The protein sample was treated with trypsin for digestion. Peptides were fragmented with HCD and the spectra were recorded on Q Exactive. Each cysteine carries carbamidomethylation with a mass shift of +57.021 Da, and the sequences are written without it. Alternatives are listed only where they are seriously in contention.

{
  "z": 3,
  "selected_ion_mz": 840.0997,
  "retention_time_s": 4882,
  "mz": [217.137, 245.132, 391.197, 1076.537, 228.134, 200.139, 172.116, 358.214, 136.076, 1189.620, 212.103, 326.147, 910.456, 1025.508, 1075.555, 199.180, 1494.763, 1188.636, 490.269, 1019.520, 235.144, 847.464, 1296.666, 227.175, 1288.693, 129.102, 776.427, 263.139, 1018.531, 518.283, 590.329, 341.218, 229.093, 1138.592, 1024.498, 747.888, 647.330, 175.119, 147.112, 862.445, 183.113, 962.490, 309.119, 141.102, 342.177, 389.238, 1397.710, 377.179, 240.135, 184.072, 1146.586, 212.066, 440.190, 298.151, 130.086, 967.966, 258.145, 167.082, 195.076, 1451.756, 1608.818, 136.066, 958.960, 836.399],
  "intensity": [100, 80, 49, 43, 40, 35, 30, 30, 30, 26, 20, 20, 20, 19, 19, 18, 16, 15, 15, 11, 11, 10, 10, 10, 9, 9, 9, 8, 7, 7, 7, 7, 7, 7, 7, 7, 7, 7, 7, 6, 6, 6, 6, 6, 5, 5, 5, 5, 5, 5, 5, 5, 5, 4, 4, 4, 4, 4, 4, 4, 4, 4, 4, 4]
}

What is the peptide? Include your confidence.
1. MIIINNPNNPTGTIYSKEELEK [0.99]

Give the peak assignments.
mz,ion
129.102,y1-H2O
130.086,y1-NH3
136.076,Imm-Y
147.112,y1
199.180,int II-CO
200.139,int IN-CO
212.103,int NP
217.137,a2
227.175,int II
228.134,int IN
229.093,int NN
245.132,b2
258.145,y2-H2O
326.147,int NNP
341.218,int IIN
342.177,int INN
358.214,b3
389.238,y3
440.190,int NNPN
518.283,y4
647.330,y5
747.888,y13 2+
862.445,y7
910.456,y16 2+
958.960,y17-NH3 2+
1024.498,y18 2+
1025.508,y8
1138.592,y9
1296.666,y11
1397.710,y12
1494.763,y13
1608.818,y14

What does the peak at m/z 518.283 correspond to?
For m/z 518.283, the assignment is y4: the last 4 residues (ELEK), charge 1+.